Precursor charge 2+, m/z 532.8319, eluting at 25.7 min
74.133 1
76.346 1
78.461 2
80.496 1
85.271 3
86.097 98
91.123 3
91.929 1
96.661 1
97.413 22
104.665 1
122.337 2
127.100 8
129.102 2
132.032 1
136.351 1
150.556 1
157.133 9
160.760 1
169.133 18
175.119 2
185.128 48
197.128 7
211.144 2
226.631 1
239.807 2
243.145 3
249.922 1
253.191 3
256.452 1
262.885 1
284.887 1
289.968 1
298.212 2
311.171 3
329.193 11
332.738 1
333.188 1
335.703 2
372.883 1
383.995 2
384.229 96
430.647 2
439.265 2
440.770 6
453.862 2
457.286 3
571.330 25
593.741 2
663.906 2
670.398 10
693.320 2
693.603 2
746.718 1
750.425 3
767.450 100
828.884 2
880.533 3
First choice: LAIPVNKPGR
Posterior probability: 99%
Calculated monoisotopic mass: 1063.6502 Da; Precursor mass error: -0.9 ppm; Intensity explained: 84%; Cleavages seen: 7 of 9; Precursor neutral mass: 1063.649 Da; Order not fixed by the main ion series: L1-A2, P8-G9
Assignments: imm(L/I) = 86.097 | a2 = 157.133 | internal-PV-28 = 169.133 | y1 = 175.119 | b2 = 185.128 | internal-PV = 197.128 | internal-IP = 211.144 | internal-NK = 243.145 | b3 = 298.212 | internal-PVN = 311.171 | y3 = 329.193 | y6(2+) = 335.703 | y7(2+) = 384.229 | internal-PVNK = 439.265 | y8(2+) = 440.770 | y4 = 457.286 | y5 = 571.330 | y6 = 670.398 | y7-17 = 750.425 | y7 = 767.450 | y8 = 880.533

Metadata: The sample was taken from Glycine max. Experimental condition: material: seed (soy ingredient); extract: Tris-HCl urea DTT PVPP buffer, tryptic digest. Proteins were digested with trypsin. The fragmentation method was HCD, and the measurements were made on Q Exactive.